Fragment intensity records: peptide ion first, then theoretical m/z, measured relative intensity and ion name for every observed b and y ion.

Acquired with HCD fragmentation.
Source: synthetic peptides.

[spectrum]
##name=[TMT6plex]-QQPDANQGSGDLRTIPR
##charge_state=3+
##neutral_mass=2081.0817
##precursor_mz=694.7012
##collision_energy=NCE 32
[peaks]
175.119, 280 [y1]
272.172, 280 [y2]
321.706, 20 [y5^2+]
358.229, 480 [b1]
378.248, 1000 [y6^2+]
385.256, 70 [y3]
435.761, 10 [y7^2+]
464.272, 10 [y8^2+]
486.287, 850 [b2]
507.788, 30 [y9^2+]
536.299, 40 [y10^2+]
657.350, 30 [y12^2+]
692.868, 390 [y13^2+]
698.367, 470 [b4]
750.382, 30 [y14^2+]
755.489, 130 [y6]
769.404, 150 [b5]
798.900, 200 [b13^2+]
849.424, 20 [b14^2+]
862.937, 30 [y16^2+]
883.447, 140 [b6]
954.492, 70 [b16^2+]
1068.527, 20 [b8]
1155.559, 20 [b9]
1212.581, 20 [b10]
1327.608, 100 [b11]
1440.692, 30 [b12]

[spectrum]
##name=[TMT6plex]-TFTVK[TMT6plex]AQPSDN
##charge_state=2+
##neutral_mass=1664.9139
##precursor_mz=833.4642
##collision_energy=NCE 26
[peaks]
331.218, 50 [b1]
432.173, 210 [y4]
478.286, 40 [b2]
518.334, 50 [b5^2+]
553.852, 60 [b6^2+]
560.231, 30 [y5]
579.334, 40 [b3]
617.882, 660 [b7^2+]
666.408, 20 [b8^2+]
678.402, 60 [b4]
709.924, 90 [b9^2+]
767.438, 1000 [b10^2+]
988.526, 60 [y7]
1035.660, 50 [b5]
1087.594, 30 [y8]
1106.697, 80 [b6]
1188.642, 50 [y9]
1234.756, 270 [b7]
1335.711, 50 [y10]

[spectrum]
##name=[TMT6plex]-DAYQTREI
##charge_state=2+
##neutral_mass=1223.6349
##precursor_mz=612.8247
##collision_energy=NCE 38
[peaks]
132.102, 100 [y1]
345.197, 670 [b1]
416.234, 450 [b2]
417.246, 110 [y3]
482.756, 670 [b6^2+]
518.293, 110 [y4]
547.277, 400 [b7^2+]
579.298, 830 [b3]
646.352, 120 [y5]
707.356, 760 [b4]
808.404, 270 [b5]
809.415, 290 [y6]
880.452, 1000 [y7]

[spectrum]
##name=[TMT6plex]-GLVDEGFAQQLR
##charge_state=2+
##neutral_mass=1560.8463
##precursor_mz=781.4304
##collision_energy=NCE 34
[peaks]
175.119, 580 [y1]
287.192, 390 [b1]
288.203, 110 [y2]
400.276, 590 [b2]
416.262, 90 [y3]
499.344, 330 [b3]
544.320, 50 [y4]
614.371, 1000 [b4]
638.338, 20 [y11^2+]
743.414, 250 [b5]
762.426, 50 [y6]
800.435, 340 [b6]
819.447, 370 [y7]
947.504, 260 [b7]
948.490, 730 [y8]
1018.541, 210 [b8]
1063.517, 200 [y9]
1146.599, 120 [b9]
1162.585, 140 [y10]
1274.658, 60 [b10]
1275.669, 90 [y11]
1387.742, 50 [b11]

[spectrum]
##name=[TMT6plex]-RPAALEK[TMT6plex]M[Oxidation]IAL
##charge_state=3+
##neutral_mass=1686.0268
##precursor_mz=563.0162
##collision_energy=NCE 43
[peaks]
132.102, 608 [y1]
193.639, 216 [b1^2+]
203.139, 569 [y2]
242.166, 20 [b2^2+]
277.684, 137 [b3^2+]
313.203, 294 [b4^2+]
369.745, 255 [b5^2+]
386.271, 667 [b1]
434.266, 922 [b6^2+]
483.324, 157 [b2]
554.361, 118 [b3]
567.344, 78 [y8^2+]
612.895, 1000 [b7^2+]
625.398, 235 [b4]
651.389, 20 [y10^2+]
686.413, 157 [b8^2+]
738.482, 137 [b5]
867.525, 392 [b6]

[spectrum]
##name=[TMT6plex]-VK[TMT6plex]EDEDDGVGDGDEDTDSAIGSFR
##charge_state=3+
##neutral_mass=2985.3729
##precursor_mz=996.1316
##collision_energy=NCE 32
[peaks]
175.119, 81 [y1]
322.187, 27 [y2]
329.239, 54 [b1]
343.752, 27 [b2^2+]
408.273, 54 [b3^2+]
465.787, 514 [b4^2+]
466.241, 135 [y4]
530.308, 81 [b5^2+]
579.325, 81 [y5]
587.821, 487 [b6^2+]
645.335, 1000 [b7^2+]
650.362, 81 [y6]
673.846, 514 [b8^2+]
723.380, 378 [b9^2+]
737.394, 432 [y7]
751.891, 162 [b10^2+]
809.404, 729 [b11^2+]
837.915, 81 [b12^2+]
852.421, 81 [y8]
895.428, 297 [b13^2+]
930.566, 54 [b4]
953.469, 270 [y9]
959.950, 81 [b14^2+]
1017.463, 189 [b15^2+]
1068.496, 135 [y10]
1125.500, 135 [b17^2+]
1169.016, 54 [b18^2+]
1174.636, 54 [b6]
1197.538, 189 [y11]
1204.535, 54 [b19^2+]
1261.077, 27 [b20^2+]
1289.662, 81 [b7]
1312.565, 54 [y12]
1329.578, 27 [y23^2+]
1346.684, 54 [b8]
1369.587, 297 [y13]
1406.638, 54 [b23^2+]
1445.752, 54 [b9]
1484.614, 54 [y14]
1541.635, 189 [y15]
1697.725, 108 [y17]
1812.752, 27 [y18]

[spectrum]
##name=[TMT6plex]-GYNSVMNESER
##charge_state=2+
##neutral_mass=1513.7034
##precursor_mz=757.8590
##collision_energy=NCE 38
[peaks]
175.119, 1000 [y1]
287.192, 250 [b1]
304.162, 60 [y2]
391.194, 410 [y3]
450.255, 200 [b2]
520.236, 70 [y4]
564.298, 210 [b3]
634.279, 90 [y5]
651.330, 500 [b4]
750.398, 550 [b5]
765.320, 140 [y6]
864.388, 90 [y7]
881.439, 290 [b6]
951.420, 130 [y8]
995.482, 170 [b7]
1065.463, 100 [y9]
1124.524, 120 [b8]
1211.556, 50 [b9]
1228.526, 40 [y10]
1340.599, 100 [b10]

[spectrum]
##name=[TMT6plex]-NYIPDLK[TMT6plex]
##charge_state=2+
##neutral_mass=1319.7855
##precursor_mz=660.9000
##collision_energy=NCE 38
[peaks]
344.213, 460 [b1]
376.276, 220 [y1]
489.360, 760 [y2]
507.276, 960 [b2]
604.387, 70 [y3]
620.361, 660 [b3]
701.440, 1000 [y4]
814.524, 110 [y5]
832.440, 240 [b5]
945.524, 30 [b6]
977.587, 50 [y6]

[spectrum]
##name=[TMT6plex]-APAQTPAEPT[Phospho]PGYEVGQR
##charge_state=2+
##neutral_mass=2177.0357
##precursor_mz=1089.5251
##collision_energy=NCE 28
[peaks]
175.119, 50 [y1]
301.207, 370 [b1]
360.199, 60 [y3]
459.267, 100 [y4]
469.297, 50 [b3]
588.310, 40 [y5]
597.356, 180 [b4]
698.403, 300 [b5]
751.373, 30 [y6]
808.395, 20 [y7]
866.493, 40 [b7]
905.448, 1000 [y8]
939.425, 50 [y17^2+]
995.536, 380 [b8]
1183.514, 100 [y10]
1480.647, 40 [y13]

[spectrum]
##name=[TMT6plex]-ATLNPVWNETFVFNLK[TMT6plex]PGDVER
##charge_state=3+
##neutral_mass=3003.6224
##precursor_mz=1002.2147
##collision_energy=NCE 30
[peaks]
175.119, 280 [y1]
301.207, 230 [b1]
304.162, 40 [y2]
402.255, 200 [b2]
403.230, 650 [y3]
515.339, 260 [b3]
518.257, 60 [y4]
571.840, 90 [y8^2+]
575.278, 40 [y5]
628.862, 90 [y9^2+]
629.382, 1000 [b4]
672.331, 820 [y6]
702.396, 180 [y10^2+]
726.435, 70 [b5]
751.930, 470 [y11^2+]
825.503, 700 [b6]
875.988, 160 [y13^2+]
940.509, 60 [y14^2+]
997.531, 370 [y15^2+]
1011.582, 260 [b7]
1029.589, 240 [y7]
1090.571, 150 [y16^2+]
1125.625, 100 [b8]
1142.673, 130 [y8]
1167.156, 550 [b16^2+]
1188.631, 360 [y18^2+]
1244.194, 40 [b18^2+]
1245.653, 190 [y19^2+]
1254.668, 120 [b9]
1256.716, 220 [y9]
1301.707, 300 [b19^2+]
1302.195, 540 [y20^2+]
1352.719, 90 [y21^2+]
1355.716, 50 [b10]
1403.784, 340 [y10]
1502.853, 350 [y11]
1649.921, 110 [y12]
1750.969, 50 [y13]
1994.054, 60 [y15]